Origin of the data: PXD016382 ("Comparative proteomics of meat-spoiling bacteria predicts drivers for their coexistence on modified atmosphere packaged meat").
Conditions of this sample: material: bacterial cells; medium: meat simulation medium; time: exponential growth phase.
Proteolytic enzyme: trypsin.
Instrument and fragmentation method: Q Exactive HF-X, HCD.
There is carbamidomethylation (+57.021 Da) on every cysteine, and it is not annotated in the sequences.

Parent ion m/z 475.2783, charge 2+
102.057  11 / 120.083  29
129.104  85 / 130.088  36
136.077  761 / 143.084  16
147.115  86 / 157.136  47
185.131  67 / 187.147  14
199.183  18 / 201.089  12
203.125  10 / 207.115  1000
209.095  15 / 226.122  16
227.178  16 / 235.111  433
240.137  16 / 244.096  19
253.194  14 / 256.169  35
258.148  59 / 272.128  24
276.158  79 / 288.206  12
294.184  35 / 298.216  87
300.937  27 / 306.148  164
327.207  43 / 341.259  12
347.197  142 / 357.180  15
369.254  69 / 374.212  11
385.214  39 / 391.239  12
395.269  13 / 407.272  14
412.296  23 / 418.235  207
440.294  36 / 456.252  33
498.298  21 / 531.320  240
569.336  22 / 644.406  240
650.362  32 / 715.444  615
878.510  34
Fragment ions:
102.06	Imm-E
129.10	y1-H2O
130.09	y1-NH3
136.08	Imm-Y
143.08	int AA
147.12	y1
157.14	int AL-CO
185.13	int AL
199.18	int LL-CO
201.09	int AE
207.12	a2
227.18	int LL
235.11	b2
256.17	int LAA
258.15	y2-H2O
272.13	int AAE
276.16	y2
298.22	int ALL
306.15	b3
347.20	y3
369.25	int ALLA
385.21	int LAAE
418.24	y4
531.32	y5
644.41	y6
715.44	y7
878.51	y8
Sequence: AYALLAAEK
ID confidence: 99%
Chemical formula: C44H72N10O13
Calculated mass: 948.5280 Da
Error: +14.7 ppm
Explained intensity: 90%
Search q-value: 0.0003
Source protein: Phosphate acyltransferase (plsX, A0AAW9K0L1)
Protein positions: 193-201
Organism: Carnobacterium maltaromaticum
Neutral mass: 948.542 Da
Stretches of unproven order: none